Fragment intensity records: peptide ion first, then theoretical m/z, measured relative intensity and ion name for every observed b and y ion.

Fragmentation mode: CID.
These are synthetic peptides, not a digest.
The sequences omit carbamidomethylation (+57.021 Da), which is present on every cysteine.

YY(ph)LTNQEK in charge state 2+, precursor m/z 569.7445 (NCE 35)
276.155	3 [y2]
404.214	3 [y3]
407.100	72 [b2]
488.213	2 [y7++]
518.257	19 [y4]
520.184	27 [b3]
619.305	39 [y5]
621.232	9 [b4]
732.389	100 [y6]
735.275	4 [b5]
863.333	4 [b6]
975.418	19 [y7]
992.376	4 [b7]

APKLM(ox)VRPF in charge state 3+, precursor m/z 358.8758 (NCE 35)
279.159	1 [b5++]
453.765	12 [y7++]
502.292	100 [y8++]
518.309	2 [y4]

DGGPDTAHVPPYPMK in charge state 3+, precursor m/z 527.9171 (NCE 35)
173.056	5 [b2]
230.077	8 [b3]
366.691	35 [y6++]
375.206	2 [y3]
376.154	1 [b8++]
416.225	3 [y7++]
425.688	5 [b9++]
442.157	2 [b5]
474.215	3 [b10++]
484.755	5 [y8++]
520.273	21 [y9++]
543.205	1 [b6]
570.797	18 [y10++]
628.311	12 [y11++]
635.322	14 [y5]
676.837	100 [y12++]
705.348	70 [y13++]
732.375	22 [y6]
733.858	14 [y14++]
751.301	2 [b8]
831.443	2 [y7]
850.369	4 [b9]

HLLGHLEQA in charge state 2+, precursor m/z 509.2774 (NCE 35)
218.114	6 [y2]
251.150	19 [b2]
279.661	2 [b5++]
336.203	4 [b6++]
347.156	2 [y3]
364.234	2 [b3]
400.724	18 [b7++]
421.256	2 [b4]
460.240	3 [y4]
464.754	100 [b8++]
558.315	10 [b5]
597.299	2 [y5]
654.321	5 [y6]
671.399	14 [b6]
767.405	20 [y7]
800.441	24 [b7]
880.489	5 [y8]

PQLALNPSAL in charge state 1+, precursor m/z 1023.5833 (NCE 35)
339.203	7 [b3]
387.224	6 [y4]
410.240	18 [b4]
501.267	12 [y5]
523.324	23 [b5]
614.351	4 [y6]
637.367	100 [b6]
685.388	4 [y7]
734.420	4 [b7]
798.472	15 [y8]
821.452	21 [b8]
892.489	90 [b9]

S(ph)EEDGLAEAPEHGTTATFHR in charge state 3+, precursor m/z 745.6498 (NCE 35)
297.048	1 [b2]
312.178	1 [y2]
417.217	1 [y7++]
426.091	4 [b3]
445.728	1 [y8++]
459.246	2 [y3]
514.257	4 [y9++]
541.118	2 [b4]
560.294	4 [y4]
578.778	2 [y10++]
598.139	3 [b5]
627.305	58 [y11++]
631.331	6 [y5]
662.823	58 [y12++]
673.251	47 [b12++]
701.762	14 [b13++]
711.223	4 [b6]
727.345	58 [y13++]
732.379	3 [y6]
762.863	100 [y14++]
782.260	9 [b7]
802.809	2 [b15++]
819.405	20 [y15++]
833.426	2 [y7]
838.328	2 [b16++]
847.916	17 [y16++]
888.852	2 [b17++]
890.448	4 [y8]
905.429	42 [y17++]
911.303	3 [b8]
962.386	1 [b18++]
969.951	6 [y18++]
982.340	3 [b9]
1027.507	2 [y9]
1030.915	2 [b19++]
1034.472	1 [y19++]
1079.393	1 [b10]

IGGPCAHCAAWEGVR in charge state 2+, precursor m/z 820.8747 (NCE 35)
325.187	1 [b4]
331.209	17 [y3]
394.706	1 [y7++]
460.251	12 [y4]
543.251	3 [y9++]
556.255	6 [b6]
578.769	3 [y10++]
646.331	26 [y5]
658.785	3 [y11++]
684.285	2 [b13++]
693.314	34 [b7]
707.311	57 [y12++]
717.368	24 [y6]
733.819	1 [b14++]
735.822	100 [y13++]
764.333	58 [y14++]
788.405	43 [y7]
853.344	15 [b8]
924.381	12 [b9]
948.436	65 [y8]
995.419	20 [b10]
1085.495	78 [y9]
1156.532	22 [y10]
1181.498	12 [b11]
1310.541	25 [b12]
1316.562	4 [y11]
1367.562	2 [b13]
1466.630	10 [b14]

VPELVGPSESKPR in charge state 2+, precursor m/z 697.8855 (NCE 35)
272.172	5 [y2]
326.171	7 [b3]
400.267	2 [y3]
429.227	5 [y8++]
439.255	27 [b4]
478.762	4 [y9++]
487.299	30 [y4]
535.304	11 [y10++]
538.324	18 [b5]
595.345	11 [b6]
599.825	8 [y11++]
610.830	1 [b12++]
616.341	3 [y5]
648.351	51 [y12++]
800.426	35 [y7]
857.448	100 [y8]
908.472	3 [b9]
956.516	34 [y9]
1069.600	7 [y10]
1123.599	5 [b11]
1198.643	5 [y11]

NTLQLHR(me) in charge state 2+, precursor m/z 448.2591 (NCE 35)
189.135	6 [y1]
216.098	9 [b2]
326.194	10 [y2]
329.182	5 [b3]
340.714	11 [y5++]
391.238	7 [y6++]
439.278	100 [y3]
567.336	25 [y4]
570.325	2 [b5]
680.420	18 [y5]
707.383	6 [b6]

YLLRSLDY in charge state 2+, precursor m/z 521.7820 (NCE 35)
182.081	19 [y1]
277.155	36 [b2]
297.108	31 [y2]
390.239	5 [b3]
410.192	2 [y3]
431.245	27 [b7++]
440.250	2 [y7++]
497.224	5 [y4]
546.340	12 [b4]
633.372	3 [b5]
653.325	19 [y5]
746.456	45 [b6]
766.409	100 [y6]
861.483	53 [b7]
879.493	6 [y7]

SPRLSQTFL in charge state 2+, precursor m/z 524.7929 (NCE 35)
279.170	17 [y2]
341.193	6 [b3]
380.218	7 [y3]
385.711	4 [b7++]
432.751	4 [y7++]
454.277	4 [b4]
459.246	100 [b8++]
508.277	3 [y4]
541.309	6 [b5]
669.368	21 [b6]
708.393	3 [y6]
770.416	36 [b7]
917.484	12 [b8]

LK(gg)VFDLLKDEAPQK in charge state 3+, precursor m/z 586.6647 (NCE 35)
228.152	2 [b3++]
275.171	2 [y2]
301.687	1 [b4++]
356.229	11 [b2]
359.200	2 [b5++]
372.224	15 [y3]
408.217	16 [y7++]
415.742	2 [b6++]
443.261	16 [y4]
455.298	13 [b3]
464.759	8 [y8++]
472.284	2 [b7++]
521.301	53 [y9++]
536.332	2 [b8++]
572.304	12 [y5]
578.814	6 [y10++]
593.845	2 [b9++]
602.366	4 [b4]
652.348	25 [y11++]
658.366	8 [b10++]
687.331	37 [y6]
693.885	12 [b11++]
701.882	100 [y12++]
717.393	18 [b5]
742.411	4 [b12++]
806.441	11 [b13++]
815.426	22 [y7]
822.951	18 [y13++]
830.477	15 [b6]
928.510	4 [y8]
943.561	18 [b7]
1041.594	1 [y9]
1386.763	2 [b11]

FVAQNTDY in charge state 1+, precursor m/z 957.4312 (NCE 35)
318.181	3 [b3]
398.156	2 [y3]
446.240	13 [b4]
512.199	14 [y4]
560.283	18 [b5]
640.257	27 [y5]
661.330	20 [b6]
711.294	51 [y6]
776.357	100 [b7]
810.363	4 [y7]